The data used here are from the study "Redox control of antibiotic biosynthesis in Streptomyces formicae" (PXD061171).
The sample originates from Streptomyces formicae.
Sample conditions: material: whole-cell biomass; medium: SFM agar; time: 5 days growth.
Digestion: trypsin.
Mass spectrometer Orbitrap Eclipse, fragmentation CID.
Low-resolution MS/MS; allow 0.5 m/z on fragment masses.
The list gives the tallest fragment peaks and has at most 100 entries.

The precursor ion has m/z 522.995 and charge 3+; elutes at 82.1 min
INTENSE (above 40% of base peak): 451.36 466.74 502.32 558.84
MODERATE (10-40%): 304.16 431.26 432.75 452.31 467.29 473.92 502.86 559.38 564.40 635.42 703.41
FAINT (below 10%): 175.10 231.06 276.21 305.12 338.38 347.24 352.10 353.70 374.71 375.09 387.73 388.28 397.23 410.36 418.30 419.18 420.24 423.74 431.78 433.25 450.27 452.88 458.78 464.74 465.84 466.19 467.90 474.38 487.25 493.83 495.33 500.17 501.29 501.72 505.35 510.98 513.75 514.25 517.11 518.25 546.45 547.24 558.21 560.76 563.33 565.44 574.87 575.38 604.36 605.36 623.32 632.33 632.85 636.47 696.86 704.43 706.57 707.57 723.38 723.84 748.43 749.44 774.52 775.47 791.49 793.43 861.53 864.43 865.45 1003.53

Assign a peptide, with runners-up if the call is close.
* (tmtpro)-SDQILAALK(tmtpro), probability 0.99

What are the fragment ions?
353.70 (y4^2); 431.26 (b5^2); 433.25 (y1-H2O); 451.36 (y1); 452.31 (y1 isotope); 466.74 (b6^2 or y6^2); 502.32 (b7^2); 558.84 (b8^2); 564.40 (y2); 565.44 (y2 isotope); 635.42 (y3 or b3); 706.57 (y4); 707.57 (y4 isotope); 748.43 (b4); 861.53 (b5)

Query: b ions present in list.
b4, b5, b7 and b8.

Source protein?
Uncharacterized protein (KY5_6905, A0A291QKD7), residues 118 to 126.